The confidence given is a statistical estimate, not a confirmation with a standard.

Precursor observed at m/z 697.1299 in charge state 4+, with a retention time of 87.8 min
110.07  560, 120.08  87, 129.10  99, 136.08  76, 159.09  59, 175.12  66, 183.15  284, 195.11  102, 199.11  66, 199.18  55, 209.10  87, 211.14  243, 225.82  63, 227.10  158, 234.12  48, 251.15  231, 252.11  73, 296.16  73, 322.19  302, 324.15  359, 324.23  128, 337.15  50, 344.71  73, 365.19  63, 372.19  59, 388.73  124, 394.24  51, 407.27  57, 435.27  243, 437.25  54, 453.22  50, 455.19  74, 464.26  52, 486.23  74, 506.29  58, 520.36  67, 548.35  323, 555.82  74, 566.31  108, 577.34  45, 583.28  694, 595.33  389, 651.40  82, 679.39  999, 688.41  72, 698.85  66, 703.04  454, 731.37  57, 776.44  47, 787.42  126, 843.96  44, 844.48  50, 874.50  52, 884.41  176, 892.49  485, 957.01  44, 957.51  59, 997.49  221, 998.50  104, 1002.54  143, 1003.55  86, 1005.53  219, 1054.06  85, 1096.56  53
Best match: LHALLMPPEPIIINHVISVDPND(-h2o)QK
ID confidence: fairly high
Theoretical neutral mass: 2784.4997 Da
Error: -3.3 ppm
Bond coverage: 16 of 24
Order taken from the database: L1-H2, I12-H15, S18-D20, D23-K25
Annotation:
  110.07 Imm-H
  129.10 y1-H2O
  183.15 int. PI-CO
  195.11 int. PP
  199.11 int. PE-CO
  209.10 int. HA
  211.14 int. PI
  227.10 int. PE
  251.15 b2
  252.11 int. NH
  322.19 b3
  324.15 int. PPE
  324.23 int. PII
  365.19 int. INH
  372.19 y3
  388.73 b7²⁺
  407.27 a4
  435.27 b4
  437.25 b8²⁺
  464.26 int. INHV
  486.23 y4
  520.36 a5
  548.35 b5
  583.28 y5
  595.33 y16³⁺
  679.39 b6
  688.41 int. PIIINH
  703.04 y19³⁺
  776.44 b7
  787.42 y14²⁺
  843.96 y15²⁺
  884.41 y8
  892.49 y16²⁺
  957.01 y17²⁺
  957.51 y17²⁺ isotope
  997.49 y9
  1002.54 b9
  1005.53 y18²⁺
  1054.06 y19²⁺
  1096.56 y10

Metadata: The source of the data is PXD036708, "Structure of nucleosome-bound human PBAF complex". Sample origin: Homo sapiens. Sample details: strain: Expi293F; material: purified recombinant PBAF complex bound to acetylated nucleosome; treatment: DSS cross-linking with ADP-BeF3. Peptides were produced with trypsin as the protease. Which instrument and fragmentation? Q Exactive and HCD.